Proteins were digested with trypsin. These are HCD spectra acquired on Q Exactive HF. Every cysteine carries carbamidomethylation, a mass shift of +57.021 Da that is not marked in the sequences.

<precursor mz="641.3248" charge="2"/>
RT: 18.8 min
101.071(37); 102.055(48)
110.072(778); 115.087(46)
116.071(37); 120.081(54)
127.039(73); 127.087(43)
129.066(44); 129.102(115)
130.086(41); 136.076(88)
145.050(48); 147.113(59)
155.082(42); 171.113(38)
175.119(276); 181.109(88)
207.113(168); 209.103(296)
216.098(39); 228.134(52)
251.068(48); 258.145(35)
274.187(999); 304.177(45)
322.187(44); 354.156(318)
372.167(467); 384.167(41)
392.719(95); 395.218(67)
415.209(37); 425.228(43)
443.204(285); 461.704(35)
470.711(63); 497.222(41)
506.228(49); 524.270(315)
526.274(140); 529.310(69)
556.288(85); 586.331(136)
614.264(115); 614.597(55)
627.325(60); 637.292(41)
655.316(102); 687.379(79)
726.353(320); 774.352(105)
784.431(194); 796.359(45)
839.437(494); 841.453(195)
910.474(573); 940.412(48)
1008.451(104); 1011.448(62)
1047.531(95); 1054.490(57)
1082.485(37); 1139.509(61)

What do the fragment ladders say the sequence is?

Precursor neutral mass is 1280.635 Da (m/z 641.3248, charge state 2+).

y series, C-terminal end first, starting from the mass of water plus a proton (19.018):
y1 175.119: +156.101 = R
y2 274.187: +99.068 = V
y4 526.274: +252.087 = possibly D + H (order not shown)
y5 655.316: +129.042 = maybe E
y6 726.353: +71.037 = A
y7 839.437: +113.084 = L/I
y8 910.474: +71.037 = A
y9 1047.531: +137.057 = H
MH+ exceeds the last y ion by 234.11, corresponding to possibly A + Y, or F + S, or H + P (order not shown)

Series: b; read from: N-terminus; start: a proton (1.007):
b 372.167: +371.160 = a gap of unknown composition
b 443.204: +71.037 = A
b 556.288: +113.084 = L/I
b 627.325: +71.037 = A
b 1008.451: +381.126 = a gap of unknown composition
The gap from the last b ion to the whole peptide (MH+, less water) is 255.18, which corresponds to possibly R + V (order not shown)

That gives [gap 234.11]HALA[gap 129.042][gap 252.087]VR; these steps do not settle the rest. L = Leu or Ile.

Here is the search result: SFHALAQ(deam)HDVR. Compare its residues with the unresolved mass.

234.11: SF, 234.100 by calculation
129.042: Q(deam), 129.043 by calculation
252.087: HD, 252.086 by calculation
The peptide's calculated mass is 1280.626 Da.

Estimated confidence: high, 99%
Interpreted peaks:
| m/z | ion |
|---|---|
| 175.12 | y1+ |
| 274.19 | y2+ |
| 526.27 | y4+ |
| 655.32 | y5+ |
| 726.35 | y6+ |
| 839.44 | y7+ |
| 910.47 | y8+ |
| 1047.53 | y9+ |
| 524.27 | y9++ |
| 372.17 | b3+ |
| 443.20 | b4+ |
| 556.29 | b5+ |
| 627.33 | b6+ |
| 1008.45 | b9+ |
| 354.16 | b3-H2O+ |
| 207.11 | a2+ |
| 415.21 | a4+ |
| 181.11 | internal-HA-CO |
| 209.10 | internal-HA |
| 322.19 | internal-HAL |
| 110.07 | immonium H |
| 120.08 | immonium F |